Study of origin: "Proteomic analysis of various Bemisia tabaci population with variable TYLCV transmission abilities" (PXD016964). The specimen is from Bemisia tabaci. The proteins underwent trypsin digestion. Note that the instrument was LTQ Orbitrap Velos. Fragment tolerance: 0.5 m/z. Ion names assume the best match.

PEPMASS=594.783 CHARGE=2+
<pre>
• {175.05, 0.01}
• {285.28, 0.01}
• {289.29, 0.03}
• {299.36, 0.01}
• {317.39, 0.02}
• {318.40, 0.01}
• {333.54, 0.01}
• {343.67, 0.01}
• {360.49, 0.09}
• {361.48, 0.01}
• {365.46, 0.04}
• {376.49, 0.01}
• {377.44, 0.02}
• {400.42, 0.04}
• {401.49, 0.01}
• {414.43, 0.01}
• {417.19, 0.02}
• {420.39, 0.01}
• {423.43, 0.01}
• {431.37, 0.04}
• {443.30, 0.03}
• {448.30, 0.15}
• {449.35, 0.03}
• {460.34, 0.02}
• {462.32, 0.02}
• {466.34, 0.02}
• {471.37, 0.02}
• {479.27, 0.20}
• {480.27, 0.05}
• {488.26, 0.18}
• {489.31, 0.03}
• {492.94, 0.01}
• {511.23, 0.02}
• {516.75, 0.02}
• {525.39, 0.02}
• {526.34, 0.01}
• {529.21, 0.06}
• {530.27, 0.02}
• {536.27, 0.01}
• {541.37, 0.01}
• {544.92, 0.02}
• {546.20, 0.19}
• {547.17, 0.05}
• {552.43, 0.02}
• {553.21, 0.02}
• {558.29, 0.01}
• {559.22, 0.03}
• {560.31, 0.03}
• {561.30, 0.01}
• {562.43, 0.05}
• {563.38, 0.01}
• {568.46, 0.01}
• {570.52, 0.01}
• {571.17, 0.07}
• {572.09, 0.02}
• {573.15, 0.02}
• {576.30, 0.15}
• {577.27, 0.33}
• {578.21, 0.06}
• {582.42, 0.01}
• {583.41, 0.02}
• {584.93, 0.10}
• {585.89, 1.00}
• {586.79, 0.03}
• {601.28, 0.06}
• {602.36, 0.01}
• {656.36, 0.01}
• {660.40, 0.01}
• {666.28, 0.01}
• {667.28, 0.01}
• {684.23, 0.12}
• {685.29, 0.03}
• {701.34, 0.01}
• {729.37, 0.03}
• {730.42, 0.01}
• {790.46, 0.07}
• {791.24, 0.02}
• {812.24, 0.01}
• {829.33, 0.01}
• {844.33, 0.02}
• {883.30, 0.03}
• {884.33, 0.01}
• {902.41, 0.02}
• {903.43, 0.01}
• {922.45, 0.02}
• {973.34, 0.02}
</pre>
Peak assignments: 289.29 y2; 360.49 y3; 361.48 y3 M+1; 365.46 y6++; 443.30 b4-NH3; 488.26 y4; 489.31 y4 M+1; 571.17 b5-NH3; 572.09 b5-NH3 M+1; 585.89 precursor-H2O++; 601.28 y5; 602.36 y5 M+1; 684.23 b6-NH3; 685.29 b6-NH3 M+1; 729.37 y6; 730.42 y6 M+1; 844.33 y7; 883.30 b8-NH3; 884.33 b8-NH3 M+1
Likeliest peptide: QSEDQIQANR
Chance of being right: 99%
Could also be: -
Mods: none; Calculated mass: 1187.5531 Da; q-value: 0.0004; Observed mass: 1187.551 Da; Order not fixed by the main ion series: Q1-E3, N9-R10